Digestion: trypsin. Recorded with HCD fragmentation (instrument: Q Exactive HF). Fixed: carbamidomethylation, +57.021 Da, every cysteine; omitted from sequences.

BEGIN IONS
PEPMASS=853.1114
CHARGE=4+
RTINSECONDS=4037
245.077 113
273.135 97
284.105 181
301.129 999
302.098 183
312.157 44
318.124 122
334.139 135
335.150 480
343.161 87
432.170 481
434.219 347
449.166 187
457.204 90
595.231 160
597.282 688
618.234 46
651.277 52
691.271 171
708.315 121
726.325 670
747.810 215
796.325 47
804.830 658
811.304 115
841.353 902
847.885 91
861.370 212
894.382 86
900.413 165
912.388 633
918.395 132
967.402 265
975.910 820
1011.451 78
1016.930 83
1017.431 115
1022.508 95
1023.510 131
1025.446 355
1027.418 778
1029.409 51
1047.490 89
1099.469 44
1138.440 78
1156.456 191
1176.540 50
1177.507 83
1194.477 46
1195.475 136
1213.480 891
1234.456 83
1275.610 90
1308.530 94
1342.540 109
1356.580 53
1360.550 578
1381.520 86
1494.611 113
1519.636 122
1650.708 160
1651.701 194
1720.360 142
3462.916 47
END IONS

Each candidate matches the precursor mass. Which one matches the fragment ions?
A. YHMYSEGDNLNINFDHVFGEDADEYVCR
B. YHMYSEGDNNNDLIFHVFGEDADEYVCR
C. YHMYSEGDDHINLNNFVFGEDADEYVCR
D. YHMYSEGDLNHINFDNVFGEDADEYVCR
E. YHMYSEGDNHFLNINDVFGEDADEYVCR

Answer: E

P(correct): 0.99
Ion assignments:
mz,ion
245.077,int(ED)
273.135,a2
301.129,b2
302.098,int(EGD)
318.124,y2-NH3
334.139,int(FGE)
335.150,y2
343.161,int(IND)
432.170,b3
434.219,y3
449.166,int(FGED)
457.204,int(NIND)
595.231,b4
597.282,y4
691.271,b11++
708.315,y5-H2O
726.325,y5
747.810,b12++
796.325,b13-NH3++
804.830,b13++
811.304,b6
841.353,y6
861.370,b14++
894.382,y7-H2O
912.388,y7
918.395,b15++
967.402,b16-NH3++
975.910,b16++
1016.930,b17-NH3++
1017.431,b17-NH3++ isotope
1025.446,b17++
1027.418,y8
1138.440,y9-H2O
1156.456,y9
1195.475,y10-H2O
1213.480,y10
1234.456,b10
1342.540,b23++
1360.550,y11
1381.520,b11
1494.611,b12